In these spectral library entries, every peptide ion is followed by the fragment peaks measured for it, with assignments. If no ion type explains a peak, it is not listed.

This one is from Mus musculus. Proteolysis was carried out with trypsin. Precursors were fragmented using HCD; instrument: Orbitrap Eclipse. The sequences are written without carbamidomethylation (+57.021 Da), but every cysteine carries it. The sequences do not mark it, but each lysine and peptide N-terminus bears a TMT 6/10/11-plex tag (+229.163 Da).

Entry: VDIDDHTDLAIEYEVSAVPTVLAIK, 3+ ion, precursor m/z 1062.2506
mz:110.071 int:12 <immonium H>
mz:136.076 int:4 <immonium Y>
mz:157.133 int:2 <internal LA-CO>
mz:171.113 int:3 <internal AV>
mz:181.097 int:8 <internal PT-H2O>
mz:185.128 int:2 <internal LA>
mz:199.108 int:7 <internal PT>
mz:201.123 int:2 <internal TV>
mz:229.118 int:2 <internal DI>
mz:230.170 int:28 <intact tag>
mz:243.134 int:3 <internal IE>
mz:253.093 int:2 <internal DH>
mz:265.118 int:4 <internal EY-CO>
mz:275.103 int:2 <internal EY-H2O>
mz:280.165 int:10 <internal VPT-H2O>
mz:293.113 int:5 <internal EY>
mz:298.176 int:9 <internal VPT>
mz:301.244 int:2 <a1>
mz:329.239 int:4 <b1>
mz:330.166 int:2 <internal TDL>
mz:336.130 int:2 <internal DHT-H2O>
mz:354.141 int:3 <internal DHT>
mz:369.213 int:2 <internal AVPT>
mz:376.276 int:42 <y1>
mz:411.260 int:5 <internal PTVL>
mz:444.266 int:15 <b2>
mz:462.735 int:14 <b6^2+>
mz:469.168 int:4 <internal DDHT>
mz:482.297 int:5 <internal PTVLA>
mz:489.360 int:31 <y2>
mz:504.253 int:6 <b7-H2O^2+>
mz:513.259 int:11 <b7^2+>
mz:557.350 int:3 <b3>
mz:560.397 int:21 <y3>
mz:561.767 int:25 <b8-H2O^2+>
mz:570.772 int:100 <b8^2+>
mz:618.309 int:8 <b9-H2O^2+>
mz:627.314 int:41 <b9^2+>
mz:653.827 int:10 <b10-H2O^2+>
mz:662.833 int:47 <b10^2+>
mz:672.377 int:21 <b4>
mz:673.481 int:14 <y4>
mz:710.370 int:2 <b11-H2O^2+>
mz:710.870 int:2 <b11-H2O^2+ isotope>
mz:719.375 int:7 <b11^2+>
mz:719.876 int:7 <b11^2+ isotope>
mz:772.549 int:4 <y5>
mz:774.891 int:2 <b12-H2O^2+>
mz:783.896 int:11 <b12^2+>
mz:787.403 int:42 <b5>
mz:865.428 int:2 <b13^2+>
mz:865.928 int:2 <b13^2+ isotope>
mz:873.597 int:3 <y6>
mz:896.467 int:2 <a6>
mz:924.462 int:8 <b6>
mz:970.649 int:32 <y7>
mz:1025.513 int:2 <b7>
mz:1069.718 int:3 <y8>
mz:1122.526 int:2 <b8-H2O>
mz:1140.536 int:11 <b8>
mz:1227.786 int:2 <y10>
mz:1253.620 int:5 <b9>
mz:1324.657 int:6 <b10>
mz:1437.741 int:2 <b11>
Match probability: 0.99

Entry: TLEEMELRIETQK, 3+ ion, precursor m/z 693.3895
mz:112.087 int:3 <immonium R-NH3>
mz:215.139 int:5 <internal LE-CO>
mz:230.170 int:100 <intact tag>
mz:233.095 int:3 <internal EM-CO>
mz:243.134 int:6 <internal LE>
mz:259.092 int:3 <internal EE>
mz:261.090 int:5 <internal EM>
mz:303.223 int:11 <a1>
mz:331.218 int:29 <b1>
mz:372.176 int:3 <internal LEE>
mz:376.275 int:30 <y1>
mz:416.307 int:5 <a2>
mz:444.302 int:12 <b2>
mz:487.307 int:5 <y2-NH3>
mz:493.795 int:3 <y6-NH3^2+>
mz:502.308 int:3 <y6^2+>
mz:504.334 int:12 <y2>
mz:545.349 int:6 <a3>
mz:558.850 int:32 <y7^2+>
mz:573.344 int:23 <b3>
mz:605.381 int:22 <y3>
mz:616.331 int:6 <b8^2+>
mz:674.392 int:7 <a4>
mz:688.891 int:9 <y9^2+>
mz:702.386 int:44 <b4>
mz:716.414 int:7 <y4-H2O>
mz:734.424 int:19 <y4>
mz:737.393 int:6 <b10^2+>
mz:753.413 int:6 <y10^2+>
mz:805.431 int:4 <a5>
mz:817.934 int:6 <y11^2+>
mz:833.426 int:24 <b5>
mz:847.507 int:18 <y5>
mz:851.947 int:3 <b12^2+>
mz:874.475 int:8 <y12^2+>
mz:934.474 int:10 <a6>
mz:962.466 int:30 <b6>
mz:986.581 int:6 <y6-NH3>
mz:1075.553 int:6 <b7>
mz:1214.626 int:10 <b8-NH3>
Match probability: 0.99

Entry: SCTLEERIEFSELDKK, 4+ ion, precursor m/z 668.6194
mz:120.081 int:9 <immonium F>
mz:230.170 int:100 <intact tag>
mz:317.202 int:6 <b1>
mz:367.270 int:31 <y2^2+>
mz:376.276 int:59 <y1>
mz:477.233 int:7 <b2>
mz:481.326 int:8 <y4^2+>
mz:545.847 int:6 <y5^2+>
mz:550.286 int:5 <a3>
mz:553.279 int:11 <b7^2+>
mz:575.010 int:6 <y10^3+>
mz:578.280 int:16 <b3>
mz:589.363 int:11 <y6^2+>
mz:618.024 int:17 <y11^3+>
mz:662.897 int:11 <y7^2+>
mz:664.367 int:4 <p-NH3^4+>
mz:674.342 int:7 <b9^2+>
mz:691.364 int:18 <b4>
mz:727.419 int:8 <y8^2+>
mz:783.960 int:9 <y9^2+>
mz:792.412 int:7 <a5>
mz:820.407 int:27 <b5>
mz:855.913 int:7 <b12^2+>
mz:949.450 int:10 <b6>
mz:969.969 int:19 <b14^2+>
mz:1088.523 int:9 <b7-NH3>
Match probability: 0.99